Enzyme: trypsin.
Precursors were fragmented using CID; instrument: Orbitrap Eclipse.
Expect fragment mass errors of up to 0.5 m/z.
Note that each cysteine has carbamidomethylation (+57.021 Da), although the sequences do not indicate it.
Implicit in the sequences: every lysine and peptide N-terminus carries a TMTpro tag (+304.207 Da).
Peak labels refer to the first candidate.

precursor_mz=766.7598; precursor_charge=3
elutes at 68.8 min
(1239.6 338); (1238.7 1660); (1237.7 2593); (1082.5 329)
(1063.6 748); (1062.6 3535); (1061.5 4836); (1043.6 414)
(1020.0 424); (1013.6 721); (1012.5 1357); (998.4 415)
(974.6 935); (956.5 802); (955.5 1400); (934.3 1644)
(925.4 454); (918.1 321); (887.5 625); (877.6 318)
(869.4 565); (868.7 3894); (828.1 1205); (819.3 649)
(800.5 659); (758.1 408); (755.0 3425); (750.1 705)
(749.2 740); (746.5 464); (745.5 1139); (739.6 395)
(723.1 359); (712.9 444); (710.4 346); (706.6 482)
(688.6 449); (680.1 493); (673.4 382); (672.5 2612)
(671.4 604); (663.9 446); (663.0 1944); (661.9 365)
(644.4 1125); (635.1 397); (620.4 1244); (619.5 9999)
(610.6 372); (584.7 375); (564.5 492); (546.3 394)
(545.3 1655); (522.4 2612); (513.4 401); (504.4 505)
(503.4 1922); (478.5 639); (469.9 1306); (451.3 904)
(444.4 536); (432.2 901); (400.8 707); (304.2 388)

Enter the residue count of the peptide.
It has 19 residues.

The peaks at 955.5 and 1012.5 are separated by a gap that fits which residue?
Taking the difference yields 57.0, in agreement with glycine (G), residue mass 57.0.

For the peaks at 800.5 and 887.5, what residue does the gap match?
The residue mass of serine (S) is 87.0, which matches the gap of 87.0.

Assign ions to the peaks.
619.5: y11²⁺
1061.5: b8
868.7: b15-H2O²⁺
672.5: b11²⁺
1237.7: y11
663.0: y12²⁺
503.4: b2
1238.7: y11 13C
545.3: y4
934.3: b16²⁺
955.5: y8
1012.5: y9
828.1: b14²⁺
745.5: y6
644.4: y5
974.6: b7
432.2: y3
1013.6: y9 13C
800.5: b5
887.5: b6
671.4: b4
504.4: b2 13C
706.6: y13²⁺
746.5: y6 13C
1043.6: b8-H2O
546.3: y4 13C
304.2: y2
877.6: b15²⁺

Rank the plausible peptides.
VVPAESSSPQGPLTVLQER
Posterior probability: 0.99

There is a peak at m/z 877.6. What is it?
Assignment for m/z 877.6: b15²⁺, i.e. the first 15 residues (VVPAESSSPQGPLTV), charge 2+.

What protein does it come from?
Arrestin-C (ARR3, P36575), residues 82 to 100.

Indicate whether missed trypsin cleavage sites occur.
Zero.